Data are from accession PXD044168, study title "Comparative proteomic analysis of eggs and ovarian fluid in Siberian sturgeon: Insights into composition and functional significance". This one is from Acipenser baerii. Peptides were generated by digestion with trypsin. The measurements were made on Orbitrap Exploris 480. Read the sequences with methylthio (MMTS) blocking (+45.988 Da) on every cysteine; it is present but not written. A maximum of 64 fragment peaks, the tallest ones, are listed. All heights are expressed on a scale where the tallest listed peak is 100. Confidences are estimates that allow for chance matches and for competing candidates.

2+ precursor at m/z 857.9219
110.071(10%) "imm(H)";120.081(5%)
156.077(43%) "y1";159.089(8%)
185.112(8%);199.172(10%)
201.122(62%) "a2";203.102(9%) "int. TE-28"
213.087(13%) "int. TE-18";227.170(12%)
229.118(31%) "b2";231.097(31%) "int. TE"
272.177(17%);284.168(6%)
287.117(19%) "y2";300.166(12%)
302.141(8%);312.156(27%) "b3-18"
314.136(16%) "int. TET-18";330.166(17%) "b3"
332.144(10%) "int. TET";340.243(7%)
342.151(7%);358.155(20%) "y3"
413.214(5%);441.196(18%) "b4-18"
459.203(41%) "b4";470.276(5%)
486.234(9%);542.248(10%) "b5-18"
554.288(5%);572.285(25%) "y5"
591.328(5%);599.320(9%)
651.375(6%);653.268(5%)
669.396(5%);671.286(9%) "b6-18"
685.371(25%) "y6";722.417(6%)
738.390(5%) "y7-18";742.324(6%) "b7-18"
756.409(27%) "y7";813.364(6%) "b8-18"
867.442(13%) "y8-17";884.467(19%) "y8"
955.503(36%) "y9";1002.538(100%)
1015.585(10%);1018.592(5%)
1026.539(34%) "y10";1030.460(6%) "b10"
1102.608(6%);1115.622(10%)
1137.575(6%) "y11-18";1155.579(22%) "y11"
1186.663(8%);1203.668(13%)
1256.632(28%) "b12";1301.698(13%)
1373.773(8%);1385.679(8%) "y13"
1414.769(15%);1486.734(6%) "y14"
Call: DITETEAAQALLTAMH (almost certain)
Calculated monoisotopic mass: 1713.8244 Da
Matched intensity: 65%
Observed mass: 1713.829 Da
Cleavage: one end was not made by the enzyme
Order taken from the database: D1-I2